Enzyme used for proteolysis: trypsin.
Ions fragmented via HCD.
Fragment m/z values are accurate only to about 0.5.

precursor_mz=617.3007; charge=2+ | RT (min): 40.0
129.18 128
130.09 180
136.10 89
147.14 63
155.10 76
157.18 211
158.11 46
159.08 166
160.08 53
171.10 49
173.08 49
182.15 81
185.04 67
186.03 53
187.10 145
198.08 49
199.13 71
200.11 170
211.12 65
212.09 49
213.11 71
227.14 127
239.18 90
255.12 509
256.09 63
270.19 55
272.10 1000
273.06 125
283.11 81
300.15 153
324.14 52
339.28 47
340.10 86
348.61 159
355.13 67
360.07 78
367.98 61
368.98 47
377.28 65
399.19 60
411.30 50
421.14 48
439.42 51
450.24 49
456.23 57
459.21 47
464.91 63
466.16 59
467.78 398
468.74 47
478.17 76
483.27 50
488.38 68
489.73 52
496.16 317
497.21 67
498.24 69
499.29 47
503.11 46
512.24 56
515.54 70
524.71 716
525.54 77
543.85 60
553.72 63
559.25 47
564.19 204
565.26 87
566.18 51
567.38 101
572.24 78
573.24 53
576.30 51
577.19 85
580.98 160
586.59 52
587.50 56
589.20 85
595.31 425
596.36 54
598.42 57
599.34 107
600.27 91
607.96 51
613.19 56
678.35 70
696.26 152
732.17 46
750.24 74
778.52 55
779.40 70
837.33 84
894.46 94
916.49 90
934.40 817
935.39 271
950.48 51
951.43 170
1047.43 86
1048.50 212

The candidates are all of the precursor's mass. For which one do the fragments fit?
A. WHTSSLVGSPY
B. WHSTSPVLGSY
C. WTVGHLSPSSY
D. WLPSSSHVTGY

WLPSSSHVTGY, listed as D.

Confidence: 99%
Labelled peaks:
imm. Y 136.10
y1 182.15
y2 239.18
a2 272.10
b2 300.15
y3 340.10
a4 456.23
y9^2+ 467.78
y10^2+ 524.71
y5 576.30
y7 750.24
y8 837.33
b8 894.46
y9-H2O 916.49
y9 934.40
y9 isotope 935.39
y10 1047.43